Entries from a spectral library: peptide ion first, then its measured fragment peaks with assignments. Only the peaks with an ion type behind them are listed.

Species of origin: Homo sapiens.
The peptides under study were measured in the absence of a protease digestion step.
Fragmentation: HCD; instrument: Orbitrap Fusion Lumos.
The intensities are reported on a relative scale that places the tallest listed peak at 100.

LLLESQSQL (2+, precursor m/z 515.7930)
132.10|50.2[y1] 199.18|100.0[a2] 227.18|92.6[b2]
242.15|20.9[y2-H2O] 243.13|60.9[y2-NH3] 260.16|10.5[y2]
329.18|10.6[y3-H2O] 330.17|37.4[y3-NH3] 340.26|24.0[b3]
347.19|16.3[y3] 441.31|9.2[a4] 458.22|14.2[y4-NH3]
469.30|27.8[b4] 544.27|9.0[y5-H2O] 545.26|10.9[y5-NH3]
556.33|10.7[b5] 562.28|10.3[y5] 684.39|17.4[b6]
753.42|12.8[b7-H2O] 771.43|12.1[b7]
How sure: firm

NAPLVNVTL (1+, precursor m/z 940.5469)
158.09|6.0[a2] 186.09|13.4[b2] 233.15|12.4[y2]
282.18|6.6[internal APL] 283.14|49.0[b3] 310.21|64.0[internal PLV]
313.19|17.5[internal VNV] 315.17|7.6[internal NVT] 368.23|15.0[a4]
379.20|27.0[b4-NH3] 381.25|8.7[internal APLV] 396.22|44.3[b4]
414.23|8.2[internal VNVT] 424.25|100.0[internal PLVN] 428.25|4.4[y4-H2O]
467.30|17.3[a5] 478.27|17.6[b5-NH3] 495.29|35.7[b5]
523.32|74.6[internal PLVNV] 592.31|21.8[b6-NH3] 609.33|18.4[b6]
624.37|10.0[internal PLVNVT] 680.41|5.9[a7] 691.38|17.3[b7-NH3]
708.40|22.1[b7] 737.46|5.8[y7-H2O] 738.44|10.5[y7-NH3]
755.47|31.6[y7] 792.42|4.6[b8-NH3]
How sure: firm

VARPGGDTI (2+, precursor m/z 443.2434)
132.10|28.8[y1] 143.12|7.7[a2] 171.11|5.4[b2]
215.14|3.7[y2-H2O] 233.15|11.9[y2] 299.22|2.0[a3]
327.13|5.7[internal PGGD] 327.17|2.7[b7^2] 327.21|20.0[b3]
330.17|1.7[y3-H2O] 368.69|2.3[b8-H2O^2] 377.70|7.5[b8^2]
428.18|1.9[internal PGGDT] 434.24|4.1[precursor-H2O^2] 481.29|2.1[b5]
538.31|7.5[b6] 541.26|3.2[y6-H2O] 559.27|6.8[y6]
653.34|100.0[b7] 697.36|4.7[y7-H2O] 715.37|15.0[y7]
726.39|19.4[a8] 736.37|19.8[b8-H2O] 754.38|52.7[b8]
768.40|8.8[y8-H2O] 786.41|19.5[y8]
How sure: firm

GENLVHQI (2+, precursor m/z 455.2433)
110.07|26.9[imm. H] 159.08|100.0[a2] 187.07|68.4[b2]
200.14|24.0[internal NL-CO] 228.13|10.5[internal NL] 237.13|35.6[internal VH]
242.15|23.2[y2-H2O] 243.13|18.0[y2-NH3] 260.16|25.7[y2]
266.12|39.9[internal HQ] 283.10|6.5[b3-H2O] 301.11|36.4[b3]
327.20|6.8[internal NLV] 350.22|13.0[internal LVH] 365.19|26.2[internal VHQ]
380.19|9.9[y3-NH3] 386.20|8.1[a4] 397.22|98.3[y3]
414.20|7.8[b4] 464.26|25.0[internal NLVH] 478.28|11.1[y4-H2O]
479.26|10.7[y4-NH3] 496.29|49.6[y4] 609.37|19.5[y5]
706.39|23.9[y6-NH3] 723.42|47.5[y6]
How sure: firm

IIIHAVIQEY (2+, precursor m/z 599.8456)
110.07|9.1[imm. H] 136.08|39.2[imm. Y] 182.08|67.1[y1]
199.18|21.2[a2] 213.16|4.3[internal VI] 227.18|11.2[b2]
240.10|4.8[internal QE-H2O] 242.15|12.4[internal IQ] 258.11|11.5[internal QE]
293.11|67.8[y2-H2O] 308.17|6.1[internal HAV] 311.12|6.0[y2]
322.19|6.6[internal IHA] 371.19|7.2[internal IQE] 421.17|13.7[y3-H2O]
421.26|18.5[internal IHAV] 435.27|6.6[internal IIHA] 449.32|5.4[a4]
477.32|16.4[b4] 520.36|7.3[a5] 548.36|50.9[b5]
619.43|9.5[a6] 647.42|100.0[b6] 760.51|53.4[b7]
888.57|30.9[b8] 1000.58|4.5[b9-NH3] 1017.61|17.2[b9]
How sure: firm

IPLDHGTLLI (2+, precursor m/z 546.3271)
132.10|26.6[y1] 183.15|5.4[a2] 211.14|7.9[b2]
227.18|5.0[y2-H2O] 245.19|19.7[y2] 324.23|7.8[b3]
358.69|9.1[b7-H2O^2] 367.69|20.7[b7^2] 424.24|22.0[b8^2]
489.78|9.5[y9^2] 520.25|3.3[internal PLDHG] 621.30|5.0[internal PLDHGT]
706.39|4.0[a7] 716.37|23.2[b7-H2O] 734.38|59.2[b7]
750.41|5.2[y7-H2O] 819.48|10.1[a8] 829.46|20.5[b8-H2O]
847.47|100.0[b8] 881.51|5.7[y8] 932.55|3.8[a9]
942.54|4.5[b9-H2O] 960.55|30.2[b9] 978.56|25.5[y9]
How sure: firm